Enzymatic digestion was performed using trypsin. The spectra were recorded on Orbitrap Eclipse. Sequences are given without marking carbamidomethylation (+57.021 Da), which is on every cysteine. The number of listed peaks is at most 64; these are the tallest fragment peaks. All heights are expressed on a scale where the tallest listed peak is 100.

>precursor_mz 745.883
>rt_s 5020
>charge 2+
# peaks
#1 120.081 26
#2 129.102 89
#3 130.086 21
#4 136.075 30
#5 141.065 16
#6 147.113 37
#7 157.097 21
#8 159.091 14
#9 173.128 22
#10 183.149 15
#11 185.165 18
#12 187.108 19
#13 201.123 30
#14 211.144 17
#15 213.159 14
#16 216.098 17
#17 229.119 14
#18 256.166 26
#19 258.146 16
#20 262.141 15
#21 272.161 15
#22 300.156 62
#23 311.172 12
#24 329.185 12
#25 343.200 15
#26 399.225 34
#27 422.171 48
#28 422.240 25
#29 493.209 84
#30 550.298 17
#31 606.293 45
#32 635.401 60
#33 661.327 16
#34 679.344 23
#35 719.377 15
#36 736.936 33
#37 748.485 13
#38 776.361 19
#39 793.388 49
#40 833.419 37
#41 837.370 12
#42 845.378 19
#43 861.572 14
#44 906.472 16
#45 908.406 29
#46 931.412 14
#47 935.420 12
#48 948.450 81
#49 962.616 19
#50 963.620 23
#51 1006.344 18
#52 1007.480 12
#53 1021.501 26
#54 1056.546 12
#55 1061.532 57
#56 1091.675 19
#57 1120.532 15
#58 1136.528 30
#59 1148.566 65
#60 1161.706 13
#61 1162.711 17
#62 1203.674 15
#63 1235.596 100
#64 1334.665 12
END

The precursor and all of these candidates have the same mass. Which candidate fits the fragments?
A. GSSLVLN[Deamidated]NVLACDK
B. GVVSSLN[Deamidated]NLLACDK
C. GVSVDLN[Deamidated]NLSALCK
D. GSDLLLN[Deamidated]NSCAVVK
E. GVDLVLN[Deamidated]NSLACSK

Answer: B
The matched b and y ions number 5 for A, 15 for B, 5 for C, 1 for D and 4 for E.

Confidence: fairly confident
Fragment annotation:
129.102 → a2+
130.086 → y1-NH3+
147.113 → y1+
157.097 → b2+
173.128 → internal SL-CO
187.108 → internal VS
201.123 → internal SL
229.119 → internal LN[Deamidated]
256.166 → b3+
262.141 → y2+
343.200 → b4+
422.171 → y3+
493.209 → y4+
606.293 → y5+
719.377 → y6+
833.419 → y7+
948.450 → y8+
1061.532 → y9+
1148.566 → y10+
1235.596 → y11+
1334.665 → y12+